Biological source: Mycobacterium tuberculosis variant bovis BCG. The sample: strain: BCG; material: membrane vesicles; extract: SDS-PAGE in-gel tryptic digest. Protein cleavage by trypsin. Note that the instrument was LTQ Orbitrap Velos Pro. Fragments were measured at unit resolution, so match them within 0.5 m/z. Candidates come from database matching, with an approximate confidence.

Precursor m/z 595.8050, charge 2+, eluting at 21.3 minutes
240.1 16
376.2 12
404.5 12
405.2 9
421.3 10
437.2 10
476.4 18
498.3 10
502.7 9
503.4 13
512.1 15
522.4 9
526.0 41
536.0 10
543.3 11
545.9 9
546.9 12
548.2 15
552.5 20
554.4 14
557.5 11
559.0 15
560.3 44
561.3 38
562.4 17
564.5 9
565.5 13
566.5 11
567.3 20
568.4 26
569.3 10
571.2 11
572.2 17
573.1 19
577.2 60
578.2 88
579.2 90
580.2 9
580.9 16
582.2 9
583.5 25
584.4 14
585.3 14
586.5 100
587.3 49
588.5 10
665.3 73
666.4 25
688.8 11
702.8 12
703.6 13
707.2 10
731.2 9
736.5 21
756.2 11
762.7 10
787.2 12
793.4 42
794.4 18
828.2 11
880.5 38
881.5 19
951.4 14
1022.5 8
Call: APAASGAPHAAGGR (secure, 99%)
Mods: none
Chemical formula: C49H79N19O16
Error: +0.2 ppm
Protein: Bacterioferritin BfrB (bfrB, P9WNE5)
Residues: 167-180
Protein's organism: Mycobacterium tuberculosis
Measured neutral mass: 1189.595 Da
Stretches of unproven order: H9-R14
Assigned peaks:
mz,ion
568.4,y6
665.3,y7 +P
736.5,y8 +A
793.4,y9 +G
880.5,y10 +S
951.4,y11 +A
476.4,y11 2+
1022.5,y12 +A
560.3,y13 2+ +P
240.1,b3 +APA
437.2,b6-H2O
586.5,precursor-H2O 2+
569.3,y6 iso1
666.4,y7 iso1
794.4,y9 iso1
881.5,y10 iso1